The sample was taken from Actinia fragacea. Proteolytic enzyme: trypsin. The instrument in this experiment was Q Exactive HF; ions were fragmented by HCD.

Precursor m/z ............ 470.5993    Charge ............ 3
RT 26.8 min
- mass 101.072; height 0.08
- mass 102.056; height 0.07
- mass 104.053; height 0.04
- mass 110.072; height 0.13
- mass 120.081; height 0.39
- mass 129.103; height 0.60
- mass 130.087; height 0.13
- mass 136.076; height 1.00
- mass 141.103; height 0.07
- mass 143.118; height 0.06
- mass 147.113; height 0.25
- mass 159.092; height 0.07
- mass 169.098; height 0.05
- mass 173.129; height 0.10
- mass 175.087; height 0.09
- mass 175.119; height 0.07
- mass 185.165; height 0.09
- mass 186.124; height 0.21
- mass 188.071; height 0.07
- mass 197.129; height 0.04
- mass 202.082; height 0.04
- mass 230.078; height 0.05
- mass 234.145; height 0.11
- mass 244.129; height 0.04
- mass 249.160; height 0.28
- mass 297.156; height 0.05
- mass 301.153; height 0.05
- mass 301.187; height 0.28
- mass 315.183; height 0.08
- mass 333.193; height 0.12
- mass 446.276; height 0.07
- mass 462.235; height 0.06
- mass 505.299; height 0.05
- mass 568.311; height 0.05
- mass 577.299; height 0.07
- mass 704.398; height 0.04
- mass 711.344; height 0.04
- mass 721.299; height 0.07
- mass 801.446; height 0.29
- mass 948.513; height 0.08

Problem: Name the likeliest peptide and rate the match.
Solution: YLGKFPAQTAVSK - secure

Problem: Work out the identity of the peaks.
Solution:
mz,ion
101.07,immonium Q
120.08,immonium F
129.10,y1-H2O
130.09,y1-NH3
136.08,immonium Y
141.10,int. PA-CO
147.11,y1
169.10,int. PA
186.12,int. GK
234.15,y2
249.16,a2
297.16,int. PAQ
301.15,int. AQT
333.19,int. GKF
446.28,int. LGKF
505.30,y5
568.31,int. PAQTAV
704.40,y7
801.45,y8
948.51,y9

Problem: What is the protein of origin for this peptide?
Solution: Uncharacterized protein LOC116306860 (LOC116306860, A0A6P8J081, Actinia tenebrosa), residues 156 to 168.

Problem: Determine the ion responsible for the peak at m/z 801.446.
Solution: mz=801.446; ion=y8; description=the last 8 residues (PAQTAVSK), charge 1+

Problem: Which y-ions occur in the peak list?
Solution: y1, y2, y5, y7, y8 and y9.

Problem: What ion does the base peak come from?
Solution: m/z 136.076 is assigned as immonium Y, that is, the immonium ion of tyrosine.